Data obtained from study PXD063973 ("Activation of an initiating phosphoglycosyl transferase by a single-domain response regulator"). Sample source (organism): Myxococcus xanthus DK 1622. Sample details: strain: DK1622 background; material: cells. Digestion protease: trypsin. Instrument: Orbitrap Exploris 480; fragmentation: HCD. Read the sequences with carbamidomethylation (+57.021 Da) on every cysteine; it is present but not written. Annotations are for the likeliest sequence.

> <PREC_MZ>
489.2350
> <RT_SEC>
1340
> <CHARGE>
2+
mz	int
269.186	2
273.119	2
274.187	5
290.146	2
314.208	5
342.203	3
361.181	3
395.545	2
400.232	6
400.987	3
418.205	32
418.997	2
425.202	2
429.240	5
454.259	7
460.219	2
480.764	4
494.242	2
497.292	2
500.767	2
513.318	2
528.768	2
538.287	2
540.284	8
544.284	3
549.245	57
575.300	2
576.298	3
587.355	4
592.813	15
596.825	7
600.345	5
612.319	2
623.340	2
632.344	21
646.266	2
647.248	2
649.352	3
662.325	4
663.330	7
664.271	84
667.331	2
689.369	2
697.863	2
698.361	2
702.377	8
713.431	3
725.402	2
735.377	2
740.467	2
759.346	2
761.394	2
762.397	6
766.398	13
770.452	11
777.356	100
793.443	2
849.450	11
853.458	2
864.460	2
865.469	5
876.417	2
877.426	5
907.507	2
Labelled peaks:
y2+	290.15
y3+	361.18
y4+	418.21
y5+	549.25
y6+	664.27
y7+	777.36
b3+	314.21
b4+	429.24
y2-NH3+	273.12
y6-H2O+	646.27
y6-NH3+	647.25
y7-H2O+	759.35
int. LLD	342.20
First choice: SLLDMGADR (prob. 90%)
Chemical formula: C39H68N12O15S | Calculated monoisotopic mass: 976.4648 Da | Backbone bonds with an ion: 6 of 8 | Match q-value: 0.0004 | Precursor neutral mass: 976.455 Da